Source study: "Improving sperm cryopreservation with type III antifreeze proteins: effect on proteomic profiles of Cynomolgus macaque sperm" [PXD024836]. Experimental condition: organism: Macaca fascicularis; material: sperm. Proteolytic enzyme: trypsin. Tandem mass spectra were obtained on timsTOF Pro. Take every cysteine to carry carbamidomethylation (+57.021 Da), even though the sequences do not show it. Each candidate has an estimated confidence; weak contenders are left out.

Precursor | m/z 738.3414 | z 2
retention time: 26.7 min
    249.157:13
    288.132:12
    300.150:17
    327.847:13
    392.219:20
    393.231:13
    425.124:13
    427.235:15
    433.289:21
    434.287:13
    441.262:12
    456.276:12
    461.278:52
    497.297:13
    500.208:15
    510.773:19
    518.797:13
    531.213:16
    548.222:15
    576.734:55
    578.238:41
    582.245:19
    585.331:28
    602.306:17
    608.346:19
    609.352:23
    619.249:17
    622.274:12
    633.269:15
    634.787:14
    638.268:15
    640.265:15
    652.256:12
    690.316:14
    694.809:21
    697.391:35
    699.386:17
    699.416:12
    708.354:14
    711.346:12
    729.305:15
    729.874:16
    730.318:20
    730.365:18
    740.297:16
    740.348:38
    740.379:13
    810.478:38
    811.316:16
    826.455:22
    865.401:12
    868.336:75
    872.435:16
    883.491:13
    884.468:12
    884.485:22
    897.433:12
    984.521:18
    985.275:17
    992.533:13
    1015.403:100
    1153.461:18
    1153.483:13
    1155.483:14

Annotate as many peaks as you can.
582.245 is y4; 811.316 is y6 +ND; 868.336 is y7 +G; 1015.403 is y8 +F; 576.734 is y9^2 +H; 633.269 is y10^2 +I; 461.278 is b4; 608.346 is b5 +F; 433.289 is a4

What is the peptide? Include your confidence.
PLIHFGNDYEDR
Probability correct: 0.99
Other candidates: n/a

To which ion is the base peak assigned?
m/z 1015.403 corresponds to y8, i.e. the last 8 residues (FGNDYEDR), charge 1+.

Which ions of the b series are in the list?
b4 and b5.